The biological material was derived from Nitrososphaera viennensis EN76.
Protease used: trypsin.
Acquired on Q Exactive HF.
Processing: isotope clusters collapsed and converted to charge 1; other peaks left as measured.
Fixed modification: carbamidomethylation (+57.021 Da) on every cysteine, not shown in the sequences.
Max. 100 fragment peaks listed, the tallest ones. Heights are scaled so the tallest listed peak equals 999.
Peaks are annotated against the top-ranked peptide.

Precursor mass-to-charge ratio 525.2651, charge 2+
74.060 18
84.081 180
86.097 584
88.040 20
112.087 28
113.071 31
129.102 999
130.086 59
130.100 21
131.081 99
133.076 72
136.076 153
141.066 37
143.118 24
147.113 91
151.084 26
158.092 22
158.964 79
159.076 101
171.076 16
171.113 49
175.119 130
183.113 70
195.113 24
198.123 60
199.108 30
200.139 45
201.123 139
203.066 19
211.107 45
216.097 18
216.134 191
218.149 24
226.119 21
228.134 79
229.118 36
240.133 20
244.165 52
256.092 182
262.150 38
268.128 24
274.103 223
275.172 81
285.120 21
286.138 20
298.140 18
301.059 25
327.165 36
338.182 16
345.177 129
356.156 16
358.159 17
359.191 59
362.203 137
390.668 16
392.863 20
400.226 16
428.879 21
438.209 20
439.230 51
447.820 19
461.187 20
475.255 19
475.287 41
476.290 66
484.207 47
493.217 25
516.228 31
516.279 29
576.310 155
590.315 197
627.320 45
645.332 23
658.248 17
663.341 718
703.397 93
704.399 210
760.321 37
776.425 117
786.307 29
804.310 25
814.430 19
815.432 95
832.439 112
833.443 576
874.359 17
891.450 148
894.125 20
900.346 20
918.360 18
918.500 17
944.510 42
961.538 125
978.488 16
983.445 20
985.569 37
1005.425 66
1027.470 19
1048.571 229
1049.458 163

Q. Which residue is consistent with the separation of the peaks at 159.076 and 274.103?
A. The step is 115.027; aspartate (D) has residue mass 115.027 and matches it.

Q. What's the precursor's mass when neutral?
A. 1048.516 Da. Working: subtract the proton mass 1.00728 from the m/z, then multiply by 2.

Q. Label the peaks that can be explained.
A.
y1: 175.119
y2: 262.150
y5: 576.310
y6: 663.341
y7: 776.425
y8: 891.450
y9: 978.488
b2: 159.076
b3: 274.103
y1-NH3: 158.092
y6-H2O: 645.332
b2-H2O: 141.066
b3-H2O: 256.092
a2: 131.081
imm T: 74.060
imm L/I: 86.097
imm D: 88.040
imm R-NH3: 112.087

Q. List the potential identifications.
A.
1. ASDISTNVSR 99%

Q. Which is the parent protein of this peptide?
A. Uncharacterized protein (NVIE_016740, A0A060HS03), residues 814 to 823.

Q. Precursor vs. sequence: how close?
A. The calculated m/z equals 525.2647; accordingly, the error equals +0.7 ppm.